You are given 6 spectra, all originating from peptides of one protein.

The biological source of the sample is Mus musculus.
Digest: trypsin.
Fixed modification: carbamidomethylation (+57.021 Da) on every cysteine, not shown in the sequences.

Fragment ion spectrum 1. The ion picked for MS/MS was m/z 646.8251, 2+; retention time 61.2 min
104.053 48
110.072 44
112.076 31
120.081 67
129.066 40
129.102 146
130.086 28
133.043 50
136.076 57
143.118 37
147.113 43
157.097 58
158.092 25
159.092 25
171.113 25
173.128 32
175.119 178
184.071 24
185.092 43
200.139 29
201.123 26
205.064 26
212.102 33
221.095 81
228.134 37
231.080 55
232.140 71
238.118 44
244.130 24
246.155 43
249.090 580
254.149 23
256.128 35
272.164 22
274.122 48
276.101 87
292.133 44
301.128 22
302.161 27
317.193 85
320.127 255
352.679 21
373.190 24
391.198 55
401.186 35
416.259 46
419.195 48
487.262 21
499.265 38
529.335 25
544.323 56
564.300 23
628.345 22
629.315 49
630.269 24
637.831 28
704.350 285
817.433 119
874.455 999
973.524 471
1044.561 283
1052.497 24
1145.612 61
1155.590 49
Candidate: M(+15.99)TAVGLCQVAAR
Estimated probability: 0.99
Ions assigned: immonium M (104.053), int(VG-CO) (129.102), immonium C(cam) (133.043), int(AV-CO) (143.118), int(VG) (157.097), y1-NH3 (158.092), int(AV) (171.113), y1 (175.119), b2-CH4SO (185.092), int(QV-CO) (200.139), a2 (221.095), int(QV) (228.134), b2-H2O (231.080), y2 (246.155), b2 (249.090), b3-CH4SO (256.128), int(LC) (274.122), a3 (292.133), y3 (317.193), b3 (320.127), y6 2+ (352.679), a4 (391.198), b4-H2O (401.186), y4 (416.259), b4 (419.195), y9 2+ (487.262), y5 (544.323), y11-H2O 2+ (564.300), y6 (704.350), y7 (817.433), y8 (874.455), y9 (973.524), y10 (1044.561), y11 (1145.612)

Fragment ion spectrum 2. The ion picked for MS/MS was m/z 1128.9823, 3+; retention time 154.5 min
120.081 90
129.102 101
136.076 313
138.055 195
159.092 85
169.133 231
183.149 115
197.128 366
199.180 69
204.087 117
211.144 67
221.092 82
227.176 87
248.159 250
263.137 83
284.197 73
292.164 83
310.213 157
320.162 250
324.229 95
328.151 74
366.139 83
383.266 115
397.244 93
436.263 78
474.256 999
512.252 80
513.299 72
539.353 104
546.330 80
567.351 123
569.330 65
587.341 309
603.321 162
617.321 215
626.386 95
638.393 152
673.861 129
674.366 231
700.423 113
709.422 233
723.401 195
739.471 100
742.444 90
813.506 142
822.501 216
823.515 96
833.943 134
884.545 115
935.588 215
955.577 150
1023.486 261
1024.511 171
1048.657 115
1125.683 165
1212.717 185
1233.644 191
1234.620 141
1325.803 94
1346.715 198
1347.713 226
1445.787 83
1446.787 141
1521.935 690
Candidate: LLGVYGSWM(+15.99)PLLVYGVVPVLSGLAALLLPETK
Estimated probability: 0.99
Ions assigned: y1-H2O (129.102), immonium Y (136.076), immonium W (159.092), int(VP-CO) (169.133), int(PL-CO) (183.149), int(VP) (197.128), a2 (199.180), int(PL) (211.144), int(YG) (221.092), b2 (227.176), y2 (248.159), int(VY) (263.137), b3 (284.197), int(PVL) (310.213), int(GVY) (320.162), int(PLL) (324.229), int(PET) (328.151), b4 (383.266), int(PVLS) (397.244), y4 (474.256), b5 (546.330), int(PVLSGL) (567.351), y5-H2O (569.330), y5 (587.341), y6 (700.423), y7 (813.506), y8 (884.545), y9 (955.577), b9 (1023.486), y11 (1125.683), y12 (1212.717), b11 (1233.644), y13 (1325.803), b12 (1346.715), b12 13C (1347.713), b13 (1445.787), b13 13C (1446.787), y15 (1521.935)

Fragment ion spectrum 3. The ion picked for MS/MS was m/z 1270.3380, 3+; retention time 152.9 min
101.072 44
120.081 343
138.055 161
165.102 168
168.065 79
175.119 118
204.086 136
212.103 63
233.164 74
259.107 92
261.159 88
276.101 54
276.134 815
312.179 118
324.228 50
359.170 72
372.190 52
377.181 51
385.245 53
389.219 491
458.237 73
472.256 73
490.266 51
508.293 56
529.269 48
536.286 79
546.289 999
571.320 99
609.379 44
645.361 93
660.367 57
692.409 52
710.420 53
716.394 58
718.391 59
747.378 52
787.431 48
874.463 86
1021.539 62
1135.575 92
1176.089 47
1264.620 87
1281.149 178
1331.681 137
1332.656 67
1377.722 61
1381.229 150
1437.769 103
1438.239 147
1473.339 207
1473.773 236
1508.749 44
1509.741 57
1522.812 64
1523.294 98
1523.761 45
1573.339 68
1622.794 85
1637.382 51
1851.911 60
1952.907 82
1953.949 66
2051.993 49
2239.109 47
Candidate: FQLFQTVALVTPILWVTTQNMLENFSAAVPHHR
Estimated probability: 0.99
Ions assigned: immonium Q (101.072), immonium F (120.081), y1 (175.119), int(LF-CO) (233.164), b2-NH3 (259.107), int(LF) (261.159), b2 (276.134), y2 (312.179), int(PIL) (324.228), int(FQT-H2O) (359.170), b3-NH3 (372.190), int(FQT) (377.181), int(TVAL) (385.245), b3 (389.219), int(LFQT) (490.266), a4 (508.293), y4-NH3 (529.269), b4 (536.286), y4 (546.289), int(PILWV) (609.379), y5 (645.361), int(PILWVT) (710.420), y6 (716.394), b6-H2O (747.378), y7 (787.431), y8 (874.463), y9 (1021.539), y10 (1135.575), y20 2+ (1176.089), y11 (1264.620), y22 2+ (1281.149), y23 2+ (1331.681), y12 (1377.722), y24 2+ (1381.229), y25 2+ (1437.769), y13 (1508.749), y13 13C (1509.741), y27 2+ (1522.812), y28 2+ (1573.339), y14 (1622.794), y29 2+ (1637.382), y16 (1851.911), y18 (2051.993)

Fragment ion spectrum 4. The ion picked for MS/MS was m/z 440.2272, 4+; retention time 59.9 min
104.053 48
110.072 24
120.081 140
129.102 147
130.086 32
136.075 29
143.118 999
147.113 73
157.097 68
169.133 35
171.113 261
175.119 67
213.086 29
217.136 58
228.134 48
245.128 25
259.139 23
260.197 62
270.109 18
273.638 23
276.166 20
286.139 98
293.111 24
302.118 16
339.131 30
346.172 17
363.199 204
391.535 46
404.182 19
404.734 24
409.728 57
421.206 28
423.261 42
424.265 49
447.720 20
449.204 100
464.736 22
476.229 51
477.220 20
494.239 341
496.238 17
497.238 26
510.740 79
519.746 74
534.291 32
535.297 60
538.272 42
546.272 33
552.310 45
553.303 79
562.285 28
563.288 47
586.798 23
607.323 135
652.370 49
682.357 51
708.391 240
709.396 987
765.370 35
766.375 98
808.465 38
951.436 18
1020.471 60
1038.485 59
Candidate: KVTHDTPDGSILMSTR
Estimated probability: 0.99
Ions assigned: immonium M (104.053), immonium H (110.072), y1 (175.119), y2-NH3 (259.139), int(PDG) (270.109), y2 (276.166), y3-NH3 (346.172), y3 (363.199), b8 2+ (447.720), b9 2+ (476.229), y4 (494.239), b10-H2O 2+ (510.740), b10 2+ (519.746), b5-H2O (563.288), y5 (607.323), b6 (682.357), b10-H2O (1020.471), b10 (1038.485)

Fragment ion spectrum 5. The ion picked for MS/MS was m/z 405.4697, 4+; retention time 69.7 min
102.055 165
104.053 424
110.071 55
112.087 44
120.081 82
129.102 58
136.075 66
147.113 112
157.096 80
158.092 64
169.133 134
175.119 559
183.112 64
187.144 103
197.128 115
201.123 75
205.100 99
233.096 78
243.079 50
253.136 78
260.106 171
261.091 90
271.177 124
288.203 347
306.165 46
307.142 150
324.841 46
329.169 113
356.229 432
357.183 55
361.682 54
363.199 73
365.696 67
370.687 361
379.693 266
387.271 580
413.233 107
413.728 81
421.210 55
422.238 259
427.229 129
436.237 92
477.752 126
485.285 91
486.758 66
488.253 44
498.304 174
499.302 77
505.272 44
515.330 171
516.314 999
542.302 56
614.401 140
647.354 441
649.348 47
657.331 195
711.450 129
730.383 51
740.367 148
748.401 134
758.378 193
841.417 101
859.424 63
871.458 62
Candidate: RKAEGDTLTMEVLR
Estimated probability: 0.99
Ions assigned: immonium E (102.055), immonium M (104.053), immonium R-NH3 (112.087), y1-NH3 (158.092), y1 (175.119), int(TM-CO) (205.100), int(TM) (233.096), int(ME-H2O) (243.079), int(ME) (261.091), y2-NH3 (271.177), y2 (288.203), b9 3+ (324.841), b6 2+ (329.169), y6-H2O 2+ (365.696), b7-H2O 2+ (370.687), b7 2+ (379.693), y3 (387.271), y7-H2O 2+ (422.238), b8-H2O 2+ (427.229), b8 2+ (436.237), b9-H2O 2+ (477.752), b4 (485.285), b9 2+ (486.758), y13 3+ (488.253), y4-H2O (498.304), y4 (516.314), b5 (542.302), y5 (647.354), b6 (657.331), a7 (730.383), b7-H2O (740.367), y6 (748.401), b7 (758.378), b8 (871.458)

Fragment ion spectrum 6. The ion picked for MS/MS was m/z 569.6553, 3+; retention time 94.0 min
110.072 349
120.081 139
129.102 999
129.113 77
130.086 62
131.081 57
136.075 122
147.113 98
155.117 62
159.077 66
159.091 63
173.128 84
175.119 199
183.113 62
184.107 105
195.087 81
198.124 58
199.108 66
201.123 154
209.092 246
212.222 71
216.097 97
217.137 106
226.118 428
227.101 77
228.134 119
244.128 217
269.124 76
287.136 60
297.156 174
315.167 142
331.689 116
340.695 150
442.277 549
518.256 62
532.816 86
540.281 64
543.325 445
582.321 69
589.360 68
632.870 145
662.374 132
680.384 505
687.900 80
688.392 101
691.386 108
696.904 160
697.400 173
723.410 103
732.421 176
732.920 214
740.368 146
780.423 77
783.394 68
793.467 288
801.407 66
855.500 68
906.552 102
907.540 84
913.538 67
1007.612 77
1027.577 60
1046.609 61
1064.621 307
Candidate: DKAGASLGTLLHTPGLR
Estimated probability: 0.99
Ions assigned: immonium H (110.072), immonium R (129.113), int(AS-CO) (131.081), int(AS) (159.077), int(SL-CO) (173.128), y1 (175.119), int(SL-H2O) (183.113), int(TP) (199.108), int(SL) (201.123), int(GAS) (216.097), b2-H2O (226.118), b2-NH3 (227.101), b2 (244.128), int(AGAS) (287.136), b3-H2O (297.156), b3 (315.167), y6-H2O 2+ (331.689), y6 2+ (340.695), y4 (442.277), y10 2+ (532.816), y5 (543.325), y11 2+ (589.360), y12 2+ (632.870), y6-H2O (662.374), y6 (680.384), y14-H2O 2+ (687.900), y14-NH3 2+ (688.392), y14 2+ (696.904), y14 2+ 13C (697.400), y15-H2O 2+ (723.410), y15 2+ (732.421), y15 2+ 13C (732.920), b9-H2O (783.394), y7 (793.467), b9 (801.407), y8 (906.552), b11 (1027.577), y10-H2O (1046.609), y10 (1064.621)

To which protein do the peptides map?
Solute carrier family 22 member 12 (Slc22a12, Q8CFZ5).

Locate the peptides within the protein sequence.
FQLFQTVALVTPILWVTTQNMLENFSAAVPHHR (16-48), RKAEGDTLTMEVLR (308-321), DKAGASLGTLLHTPGLR (331-347), MTAVGLCQVAAR (466-477), LLGVYGSWMPLLVYGVVPVLSGLAALLLPETK (488-519), KVTHDTPDGSILMSTR (537-552).

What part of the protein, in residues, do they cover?
124 of 553 residues (22%).